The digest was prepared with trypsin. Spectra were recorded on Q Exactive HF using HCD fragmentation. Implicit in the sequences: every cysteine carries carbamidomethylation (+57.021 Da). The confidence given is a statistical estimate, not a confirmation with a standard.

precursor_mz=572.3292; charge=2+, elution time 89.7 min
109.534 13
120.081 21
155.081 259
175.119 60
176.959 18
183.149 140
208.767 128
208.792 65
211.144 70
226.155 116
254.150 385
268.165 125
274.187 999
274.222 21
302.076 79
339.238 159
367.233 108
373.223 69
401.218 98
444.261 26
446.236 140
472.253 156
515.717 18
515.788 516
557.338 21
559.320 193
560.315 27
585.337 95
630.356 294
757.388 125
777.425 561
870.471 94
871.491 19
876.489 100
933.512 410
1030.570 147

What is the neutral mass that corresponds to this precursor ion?
1142.644 Da, which is the difference m/z − 1.00728 multiplied by 2.

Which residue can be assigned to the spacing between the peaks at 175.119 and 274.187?
The residue mass of valine (V) is 99.068, which matches the gap of 99.068.

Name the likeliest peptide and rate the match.
IPGVFAIGDVR
How sure: 0.99

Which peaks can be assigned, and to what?
mz,ion
120.081,immonium F
155.081,internal PG
175.119,y1
183.149,a2
211.144,b2
254.150,internal PGV
268.165,b3
274.187,y2
339.238,a4
367.233,b4
401.218,internal PGVF
446.236,y4
472.253,internal PGVFA
515.788,y10++
559.320,y5
585.337,b6
630.356,y6
777.425,y7
870.471,b9
876.489,y8
933.512,y9
1030.570,y10

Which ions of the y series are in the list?
y1, y2, y4, y5, y6, y7, y8, y9 and y10.